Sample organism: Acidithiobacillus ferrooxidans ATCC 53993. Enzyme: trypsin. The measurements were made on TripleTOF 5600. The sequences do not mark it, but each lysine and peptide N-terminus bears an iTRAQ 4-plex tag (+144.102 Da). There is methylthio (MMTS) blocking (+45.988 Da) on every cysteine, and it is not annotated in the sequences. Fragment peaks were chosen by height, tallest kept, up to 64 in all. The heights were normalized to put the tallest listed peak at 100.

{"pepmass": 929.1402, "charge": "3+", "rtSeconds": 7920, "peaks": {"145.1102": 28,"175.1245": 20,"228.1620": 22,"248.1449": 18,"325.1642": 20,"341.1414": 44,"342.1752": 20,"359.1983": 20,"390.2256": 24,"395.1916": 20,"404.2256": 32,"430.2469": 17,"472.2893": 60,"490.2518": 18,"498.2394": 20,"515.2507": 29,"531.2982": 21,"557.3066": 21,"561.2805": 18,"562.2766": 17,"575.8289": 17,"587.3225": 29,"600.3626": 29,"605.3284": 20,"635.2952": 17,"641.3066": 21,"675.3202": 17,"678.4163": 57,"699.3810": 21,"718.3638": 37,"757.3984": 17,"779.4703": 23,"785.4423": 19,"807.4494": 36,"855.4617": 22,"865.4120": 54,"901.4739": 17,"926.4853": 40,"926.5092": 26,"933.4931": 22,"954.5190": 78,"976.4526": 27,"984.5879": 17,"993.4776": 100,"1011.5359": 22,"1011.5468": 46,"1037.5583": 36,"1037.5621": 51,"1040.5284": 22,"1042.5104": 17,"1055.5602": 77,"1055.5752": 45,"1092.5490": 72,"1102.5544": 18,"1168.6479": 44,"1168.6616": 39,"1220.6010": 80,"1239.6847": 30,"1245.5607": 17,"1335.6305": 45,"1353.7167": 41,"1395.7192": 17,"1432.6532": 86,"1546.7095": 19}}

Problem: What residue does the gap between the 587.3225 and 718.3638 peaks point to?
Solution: Gap 131.0413: methionine (M), residue mass 131.0405.

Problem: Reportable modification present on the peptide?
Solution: Modifications to report: none.

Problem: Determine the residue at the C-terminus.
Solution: Arginine, symbol R.

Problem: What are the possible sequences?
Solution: FKNEFTLANPDQVQFMDISPR
Confidence in the match: 0.99
Also possible: none found

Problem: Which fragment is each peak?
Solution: tag ion (145.1102), internal PDQ (341.1414), y(3)-NH3+ (342.1752), y(3)+ (359.1983), y(4)+ (472.2893), b(7)-H2O++ (575.8289), y(5)+ (587.3225), b(3)+ (678.4163), y(6)+ (718.3638), b(4)+ (807.4494), y(7)+ (865.4120), b(5)+ (954.5190), y(8)-NH3+ (976.4526), y(8)+ (993.4776), b(6)-H2O+ (1037.5621), b(6)+ (1055.5752), y(9)+ (1092.5490), b(7)+ (1168.6616), y(10)+ (1220.6010), b(8)+ (1239.6847), y(11)+ (1335.6305), b(9)+ (1353.7167), y(13)+ (1546.7095)

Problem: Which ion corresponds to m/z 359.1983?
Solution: The peak at m/z 359.1983 belongs to y(3)+, i.e. the last 3 residues (SPR), charge 1+.

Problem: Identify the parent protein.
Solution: DNA-directed RNA polymerase subunit beta (rpoB, B5ELX2), residues 647 to 667.

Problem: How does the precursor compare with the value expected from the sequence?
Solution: Calculation gives m/z 929.1456, hence an error of -5.8 ppm.